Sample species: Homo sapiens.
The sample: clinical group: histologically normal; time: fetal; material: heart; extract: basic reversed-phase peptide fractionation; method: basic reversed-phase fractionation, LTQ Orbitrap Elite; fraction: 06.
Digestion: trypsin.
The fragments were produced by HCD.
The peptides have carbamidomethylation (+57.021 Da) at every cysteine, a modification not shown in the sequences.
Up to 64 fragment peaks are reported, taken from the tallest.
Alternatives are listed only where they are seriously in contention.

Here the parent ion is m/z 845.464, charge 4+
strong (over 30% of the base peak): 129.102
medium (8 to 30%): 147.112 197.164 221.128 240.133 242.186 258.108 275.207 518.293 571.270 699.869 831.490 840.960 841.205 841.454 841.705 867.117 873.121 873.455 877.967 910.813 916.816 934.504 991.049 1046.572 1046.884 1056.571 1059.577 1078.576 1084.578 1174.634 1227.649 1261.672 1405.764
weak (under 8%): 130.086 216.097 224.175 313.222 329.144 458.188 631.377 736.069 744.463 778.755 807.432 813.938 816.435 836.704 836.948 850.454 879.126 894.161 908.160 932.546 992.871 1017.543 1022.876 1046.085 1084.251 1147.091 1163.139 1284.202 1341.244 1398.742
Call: KLAEQELIETSERVQLLHSQNTSLINQ[+0.9840]KK [65%]; or KLAEQELIETSERVQLLHSQNTSLIN[+0.9840]QKK [30%]
Too few site-determining ions to place the modification firmly.
Neutral mass: 3377.827 Da
Fragment ions (best match): 129.102 [y1-H2O], 841.454 [precursor-NH3⁴⁺+i], 841.705 [precursor-NH3⁴⁺+2i], 991.049 [b17²⁺], 1084.578 [y28³⁺+i], 1046.572 [y9], 1261.672 [y11], 275.207 [y2], 841.205 [precursor-NH3⁴⁺], 1227.649 [y21²⁺], 934.504 [b16²⁺], 147.112 [y1], 518.293 [y4], 699.869 [y12²⁺], 877.967 [b15²⁺], 831.490 [y7], 916.816 [b24³⁺], 242.186 [b2], 1059.577 [b18²⁺], 840.960 [precursor-H2O⁴⁺], 1174.634 [y10], 258.108 [internal-EQ], 130.086 [y1-NH3], 879.126 [b23³⁺], 313.222 [b3], 329.144 [internal-AEQ], 816.435 [b21³⁺], 813.938 [b14²⁺], 458.188 [internal-AEQE], 216.097 [internal-SQ], 1022.876 [y26³⁺], 1398.742 [y12], 1163.139 [y20²⁺], 631.377 [y5], 1084.251 [y28³⁺], 224.175 [b2-H2O], 932.546 [y8], 1284.202 [y22²⁺], 894.161 [y23³⁺], 744.463 [y6]